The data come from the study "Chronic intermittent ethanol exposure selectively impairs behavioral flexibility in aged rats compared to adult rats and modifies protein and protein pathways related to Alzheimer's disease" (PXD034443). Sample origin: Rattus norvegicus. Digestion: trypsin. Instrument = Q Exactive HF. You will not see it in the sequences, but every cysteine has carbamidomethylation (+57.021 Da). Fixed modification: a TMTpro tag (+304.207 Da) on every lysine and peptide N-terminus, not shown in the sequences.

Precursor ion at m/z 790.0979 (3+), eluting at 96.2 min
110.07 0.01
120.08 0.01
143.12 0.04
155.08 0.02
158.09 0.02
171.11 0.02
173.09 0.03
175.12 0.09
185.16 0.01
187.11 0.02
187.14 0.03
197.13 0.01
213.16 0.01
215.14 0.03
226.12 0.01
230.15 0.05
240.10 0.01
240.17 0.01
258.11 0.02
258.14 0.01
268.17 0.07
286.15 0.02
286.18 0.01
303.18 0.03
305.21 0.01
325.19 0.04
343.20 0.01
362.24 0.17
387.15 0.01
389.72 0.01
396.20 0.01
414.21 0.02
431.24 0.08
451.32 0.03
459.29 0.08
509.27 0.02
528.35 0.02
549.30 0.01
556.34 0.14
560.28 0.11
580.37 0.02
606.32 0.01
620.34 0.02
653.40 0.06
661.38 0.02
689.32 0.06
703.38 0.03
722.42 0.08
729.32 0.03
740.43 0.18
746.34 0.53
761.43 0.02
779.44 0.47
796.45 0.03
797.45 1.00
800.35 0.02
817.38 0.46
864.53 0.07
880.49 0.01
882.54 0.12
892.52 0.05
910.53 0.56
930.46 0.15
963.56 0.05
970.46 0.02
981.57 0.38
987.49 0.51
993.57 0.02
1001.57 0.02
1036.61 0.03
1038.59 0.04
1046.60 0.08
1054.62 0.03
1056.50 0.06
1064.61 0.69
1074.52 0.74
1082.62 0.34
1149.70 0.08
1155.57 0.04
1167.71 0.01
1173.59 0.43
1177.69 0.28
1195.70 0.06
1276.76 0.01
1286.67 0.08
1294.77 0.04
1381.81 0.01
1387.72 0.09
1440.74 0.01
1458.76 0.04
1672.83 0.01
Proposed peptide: GPPPSGIATLVSGIAGEEQQR
Match probability: 0.99
Other candidates: n/a
Mods: only the fixed ones | Molecular formula: C96[13C]7H171N27[15N]2O34 | Explained intensity: 93% | Bonds covered: 20 of 20
Annotation: y1 175.12, y2 303.18, y3 431.24, y4 560.28, y5 689.32, y6 746.34, y7 817.38, y8 930.46, y9 987.49, y10 1074.52, y11 1173.59, y12 1286.67, y13 1387.72, y14 1458.76, b1 362.24, b2 459.29, b3 556.34, b4 653.40, b5 740.43, b6 797.45, b7 910.53, b8 981.57, b9 1082.62, b10 1195.70, b11 1294.77, b12 1381.81, y1-NH3 158.09, y2-NH3 286.15, y3-NH3 414.21, y6-NH3 729.32, y7-NH3 800.35, y9-NH3 970.46, y10-H2O 1056.50, y11-H2O 1155.57, y14-H2O 1440.74, b5-H2O 722.42, b6-H2O 779.44, b7-H2O 892.52, b8-H2O 963.56, b9-H2O 1064.61, b10-H2O 1177.69, b11-H2O 1276.76, a3 528.35, a7 882.54, a9 1054.62, a10 1167.71, int(GI-CO) 143.12, int(AT-H2O) 155.08, int(GI) 171.11, int(AT) 173.09, int(LV-CO) 185.16, int(VS) 187.11, int(TL-CO) 187.14, int(TL-H2O) 197.13, int(LV) 213.16, int(TL) 215.14, int(EQ-H2O) 240.10, int(EQ) 258.11, int(SGI) 258.14, int(IAT-H2O) 268.17, int(IAT) 286.18, int(GIAT) 343.20, int(EEQ) 387.15, int(PPPSGI) 549.30, whole tag 305.21